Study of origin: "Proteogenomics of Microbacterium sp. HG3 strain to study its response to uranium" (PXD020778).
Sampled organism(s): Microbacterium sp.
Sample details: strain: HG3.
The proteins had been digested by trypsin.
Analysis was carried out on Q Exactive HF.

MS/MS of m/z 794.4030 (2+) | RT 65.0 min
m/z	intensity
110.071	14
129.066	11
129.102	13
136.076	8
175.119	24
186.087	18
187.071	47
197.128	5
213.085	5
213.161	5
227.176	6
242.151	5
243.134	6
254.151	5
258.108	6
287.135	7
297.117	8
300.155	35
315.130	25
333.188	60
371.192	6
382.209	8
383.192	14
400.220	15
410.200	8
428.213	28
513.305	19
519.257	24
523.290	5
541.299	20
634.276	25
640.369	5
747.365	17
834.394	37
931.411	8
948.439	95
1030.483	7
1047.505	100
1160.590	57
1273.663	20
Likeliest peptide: GAGELLVNSIDADGTR
Match probability: 0.99
Mods: none; Chemical formula: C65H110N20O26; Matched intensity: 91%; Cleavages seen: 12 of 15; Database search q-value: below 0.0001; From protein: Imidazole glycerol phosphate synthase subunit HisF (hisF, A0ACD4BB62); Order not fixed by the main ion series: G1-A2, A12-D13, G14-T15
Fragment ions: {"y1": 175.119, "y3": 333.188, "y5": 519.257, "y6": 634.276, "y7": 747.365, "y8": 834.394, "y9": 948.439, "y10": 1047.505, "y11": 1160.590, "y12": 1273.663, "b2": 129.066, "b3": 186.087, "b4": 315.130, "b5": 428.213, "b6": 541.299, "b7": 640.369, "y9-NH3": 931.411, "y10-NH3": 1030.483, "b4-H2O": 297.117, "b5-H2O": 410.200, "b6-H2O": 523.290, "a4": 287.135, "a5": 400.220, "a6": 513.305, "internal GE": 187.071, "internal LV": 213.161, "internal LL": 227.176, "internal EL": 243.134, "internal AGE": 258.108, "internal GEL": 300.155, "internal AGEL": 371.192}